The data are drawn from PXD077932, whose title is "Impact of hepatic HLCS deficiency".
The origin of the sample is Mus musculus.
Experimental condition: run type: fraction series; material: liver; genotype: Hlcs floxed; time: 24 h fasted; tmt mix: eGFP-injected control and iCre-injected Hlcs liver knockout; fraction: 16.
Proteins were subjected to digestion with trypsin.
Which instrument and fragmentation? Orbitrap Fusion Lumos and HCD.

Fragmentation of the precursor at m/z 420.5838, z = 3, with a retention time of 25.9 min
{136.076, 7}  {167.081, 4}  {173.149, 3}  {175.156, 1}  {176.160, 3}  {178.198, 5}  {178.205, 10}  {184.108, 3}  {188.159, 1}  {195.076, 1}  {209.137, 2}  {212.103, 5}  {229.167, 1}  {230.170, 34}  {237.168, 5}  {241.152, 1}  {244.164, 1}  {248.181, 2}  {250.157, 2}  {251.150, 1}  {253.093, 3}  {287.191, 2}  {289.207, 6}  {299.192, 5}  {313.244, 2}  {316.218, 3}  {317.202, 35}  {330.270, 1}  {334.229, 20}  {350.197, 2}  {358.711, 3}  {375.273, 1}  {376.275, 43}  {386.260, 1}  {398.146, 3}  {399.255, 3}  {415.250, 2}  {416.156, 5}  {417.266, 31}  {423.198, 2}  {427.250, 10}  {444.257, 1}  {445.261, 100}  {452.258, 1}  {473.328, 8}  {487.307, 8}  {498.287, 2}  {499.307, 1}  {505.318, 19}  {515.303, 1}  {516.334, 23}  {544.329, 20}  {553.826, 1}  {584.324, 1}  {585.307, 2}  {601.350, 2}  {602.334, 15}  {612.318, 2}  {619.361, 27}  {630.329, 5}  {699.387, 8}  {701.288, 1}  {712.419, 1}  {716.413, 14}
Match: (tmt)-SQVPNEK(tmt)
Certainty: confident
Formula: C49[13C]8H96N12[15N]2O17
Calculated mass: 1258.7287 Da
Bonds covered: 6 of 6
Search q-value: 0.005
Source protein: ADP-ribose pyrophosphatase, mitochondrial (Nudt9, Q8BVU5)
Position in protein: 78-84
Order not shown by the fragments: none
Explained peaks: 376.275 y1 +K(tmt); 505.318 y2 +E; 619.361 y3 +N; 716.413 y4 +P; 358.711 y4++; 317.202 b1 +(tmt)-S; 445.261 b2 +Q; 544.329 b3 +V; 487.307 y2-H2O; 601.350 y3-H2O; 602.334 y3-NH3; 699.387 y4-NH3; 350.197 y4-NH3++; 427.250 b2-H2O; 289.207 a1; 417.266 a2; 516.334 a3; 184.108 PN-CO internal; 212.103 PN internal; 230.170 cleaved tag